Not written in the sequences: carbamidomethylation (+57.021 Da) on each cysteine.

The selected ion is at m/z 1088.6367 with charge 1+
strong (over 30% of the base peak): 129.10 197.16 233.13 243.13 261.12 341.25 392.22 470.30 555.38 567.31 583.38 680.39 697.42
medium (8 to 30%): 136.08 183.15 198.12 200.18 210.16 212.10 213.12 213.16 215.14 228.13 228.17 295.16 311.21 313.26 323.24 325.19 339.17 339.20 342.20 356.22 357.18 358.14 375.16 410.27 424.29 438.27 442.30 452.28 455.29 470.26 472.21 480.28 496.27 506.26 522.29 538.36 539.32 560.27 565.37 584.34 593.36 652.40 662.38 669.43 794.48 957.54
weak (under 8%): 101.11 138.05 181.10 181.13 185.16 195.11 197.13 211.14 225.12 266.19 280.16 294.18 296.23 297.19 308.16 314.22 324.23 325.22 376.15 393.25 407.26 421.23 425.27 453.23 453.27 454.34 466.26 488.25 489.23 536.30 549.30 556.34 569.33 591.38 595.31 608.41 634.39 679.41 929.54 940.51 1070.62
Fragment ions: a1 (101.11), imm Y (136.08), a2 (200.18), b2 (228.17), y2 (295.16), a3 (313.26), internal INP (325.19), internal EIN-H2O (339.17), b3 (341.25), internal VIE (342.20), internal IEI (356.22), internal EIN (357.18), internal NPY (375.16), y3 (392.22), a4 (442.30), b4-H2O (452.28), b4-NH3 (453.27), internal IEIN (470.26), b4 (470.30), y4-H2O (488.25), y4-NH3 (489.23), y4 (506.26), a5 (555.38), b5-H2O (565.37), b5 (583.38), a6 (669.43), b6-H2O (679.41), b6-NH3 (680.39), b6 (697.42), b7 (794.48), a8 (929.54), b8-NH3 (940.51), b8 (957.54), prec-H2O (1070.62)
Proposed peptide: KVIEINPYL, probability 99%
Modified residues: none
Mass error: +1.5 ppm
Bonds covered: 7 of 8
Precursor neutral mass: 1087.629 Da
Order not fixed by the main ion series: K1-V2

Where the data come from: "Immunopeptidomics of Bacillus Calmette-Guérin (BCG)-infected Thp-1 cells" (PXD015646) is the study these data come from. PMA-differentiated THP-1 cells infected with BCG-GFP; lysis, immunoprecipitation with W6/32 (HLA class I), acid elution, RP-HPLC cleanup into two pooled fractions (odd/even); nanoLC-MS/MS on Orbitrap Fusion Lumos, HCD, searched with no enzyme specificity. The sample: organism: Homo sapiens infected with Mycobacterium bovis BCG; strain: THP-1; material: macrophage-like cells (PMA-differentiated); treatment: infection with BCG-GFP; extract: HLA class I-bound peptides (W6/32 immunoprecipitation); fraction: pooled even HPLC fractions. Data were acquired on peptides that had not been treated with a protease. What were the spectra measured on? Orbitrap Fusion Lumos.